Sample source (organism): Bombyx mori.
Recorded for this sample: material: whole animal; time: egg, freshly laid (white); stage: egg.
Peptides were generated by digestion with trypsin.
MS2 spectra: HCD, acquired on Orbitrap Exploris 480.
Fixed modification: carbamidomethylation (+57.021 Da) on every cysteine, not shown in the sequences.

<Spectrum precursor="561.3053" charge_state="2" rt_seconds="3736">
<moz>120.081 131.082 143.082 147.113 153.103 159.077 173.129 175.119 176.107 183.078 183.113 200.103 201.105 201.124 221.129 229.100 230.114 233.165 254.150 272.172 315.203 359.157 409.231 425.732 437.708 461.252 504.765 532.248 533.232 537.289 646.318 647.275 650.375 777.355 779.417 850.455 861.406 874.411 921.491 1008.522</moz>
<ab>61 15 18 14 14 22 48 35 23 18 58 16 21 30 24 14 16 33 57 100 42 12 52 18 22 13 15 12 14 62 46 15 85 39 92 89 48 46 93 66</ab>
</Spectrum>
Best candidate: LSAAELQHPR
P(correct): 99%
PTMs: none | Chemical formula: C48H80N16O15 | Calculated monoisotopic mass: 1120.5989 Da | Precursor error: -2.5 ppm | Intensity explained: 66% | Observed mass: 1120.596 Da | Termini: one end was not made by the enzyme | Order not fixed by the main ion series: none
Explained peaks:
131.08,int SA-CO
143.08,int AA
159.08,int SA
173.13,a2
175.12,y1
183.11,b2-H2O
201.12,b2
230.11,int SAA
254.15,b3-H2O
272.17,y2
359.16,int SAAE
409.23,y3
425.73,b8^2+
461.25,y8^2+
504.77,y9^2+
537.29,y4
650.38,y5
779.42,y6
850.46,b8
921.49,y8
1008.52,y9